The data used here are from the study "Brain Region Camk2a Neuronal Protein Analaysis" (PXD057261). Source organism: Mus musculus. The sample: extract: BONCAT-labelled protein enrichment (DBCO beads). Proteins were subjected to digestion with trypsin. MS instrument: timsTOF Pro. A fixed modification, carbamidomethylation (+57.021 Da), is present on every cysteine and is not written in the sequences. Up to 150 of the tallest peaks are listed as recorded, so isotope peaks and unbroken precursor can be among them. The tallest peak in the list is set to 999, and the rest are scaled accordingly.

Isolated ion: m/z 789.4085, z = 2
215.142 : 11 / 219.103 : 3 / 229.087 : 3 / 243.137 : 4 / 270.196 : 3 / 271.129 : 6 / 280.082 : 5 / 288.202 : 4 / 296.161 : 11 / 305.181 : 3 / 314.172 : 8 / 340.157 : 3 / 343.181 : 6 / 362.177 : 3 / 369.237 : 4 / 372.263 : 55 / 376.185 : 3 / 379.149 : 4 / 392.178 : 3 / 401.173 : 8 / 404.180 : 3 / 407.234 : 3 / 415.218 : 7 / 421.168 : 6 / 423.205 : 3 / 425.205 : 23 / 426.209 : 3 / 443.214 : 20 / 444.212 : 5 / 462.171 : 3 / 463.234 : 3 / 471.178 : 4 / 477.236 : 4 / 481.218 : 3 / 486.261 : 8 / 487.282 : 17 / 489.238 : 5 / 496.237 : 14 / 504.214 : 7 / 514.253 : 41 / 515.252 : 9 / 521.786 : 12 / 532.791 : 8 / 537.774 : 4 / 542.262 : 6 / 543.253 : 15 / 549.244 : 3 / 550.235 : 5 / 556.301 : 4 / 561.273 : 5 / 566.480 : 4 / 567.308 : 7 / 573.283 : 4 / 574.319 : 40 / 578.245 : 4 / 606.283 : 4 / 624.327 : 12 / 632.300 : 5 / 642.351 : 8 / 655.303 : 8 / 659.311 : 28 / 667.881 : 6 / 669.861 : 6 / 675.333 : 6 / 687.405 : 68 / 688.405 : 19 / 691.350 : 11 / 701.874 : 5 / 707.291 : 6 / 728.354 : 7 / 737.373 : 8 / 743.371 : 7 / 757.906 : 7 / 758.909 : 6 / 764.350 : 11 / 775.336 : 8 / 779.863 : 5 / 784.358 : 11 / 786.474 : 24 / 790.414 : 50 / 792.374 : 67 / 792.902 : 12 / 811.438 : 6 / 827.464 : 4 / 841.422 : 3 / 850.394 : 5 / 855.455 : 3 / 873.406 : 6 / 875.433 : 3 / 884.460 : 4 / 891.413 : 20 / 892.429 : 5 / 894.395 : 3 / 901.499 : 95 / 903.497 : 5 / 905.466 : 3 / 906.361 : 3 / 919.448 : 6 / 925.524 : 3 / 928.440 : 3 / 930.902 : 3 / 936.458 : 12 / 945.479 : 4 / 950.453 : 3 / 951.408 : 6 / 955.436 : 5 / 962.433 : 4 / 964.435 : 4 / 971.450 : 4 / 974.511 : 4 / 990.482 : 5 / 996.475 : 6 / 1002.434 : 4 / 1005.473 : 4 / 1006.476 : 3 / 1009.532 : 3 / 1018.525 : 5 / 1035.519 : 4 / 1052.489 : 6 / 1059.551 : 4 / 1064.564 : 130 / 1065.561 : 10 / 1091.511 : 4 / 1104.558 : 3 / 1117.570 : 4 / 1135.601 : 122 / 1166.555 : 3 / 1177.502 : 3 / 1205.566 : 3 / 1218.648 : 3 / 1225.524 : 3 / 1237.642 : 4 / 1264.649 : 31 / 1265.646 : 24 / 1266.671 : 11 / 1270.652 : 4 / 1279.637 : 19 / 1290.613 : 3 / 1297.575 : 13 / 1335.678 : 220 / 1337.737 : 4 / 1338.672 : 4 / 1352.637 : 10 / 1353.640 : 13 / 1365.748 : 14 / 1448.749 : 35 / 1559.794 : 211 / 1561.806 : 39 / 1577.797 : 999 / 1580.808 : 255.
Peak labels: 372.263 -> y3 | 487.282 -> y4 | 574.319 -> y5 | 687.405 -> y6 | 786.474 -> y7 | 901.499 -> y8 | 1064.564 -> y9 | 532.791 -> y9(2+) | 1135.601 -> y10 | 1264.649 -> y11 | 1335.678 -> y12 | 1448.749 -> y13 | 243.137 -> b2 | 314.172 -> b3 | 443.214 -> b4 | 514.253 -> b5 | 891.413 -> b8 | 1091.511 -> b10 | 556.301 -> y5-H2O | 884.460 -> y8-NH3 | 296.161 -> b3-H2O | 425.205 -> b4-H2O | 496.237 -> b5-H2O | 659.311 -> b6-H2O | 873.406 -> b8-H2O | 215.142 -> a2 | 415.218 -> a4 | 426.209 -> b4-H2O+i | 515.252 -> b5+i | 688.405 -> y6+i | 1065.561 -> y9+i | 1265.646 -> y11+i
Top hit: EIAEAYDVLSDPKK (confident)
Modifications: none
Calculated mass: 1576.7985 Da
Intensity explained: 33%
Cleavages seen: 11 of 13
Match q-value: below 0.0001
Residues the ladder does not order: P12-K14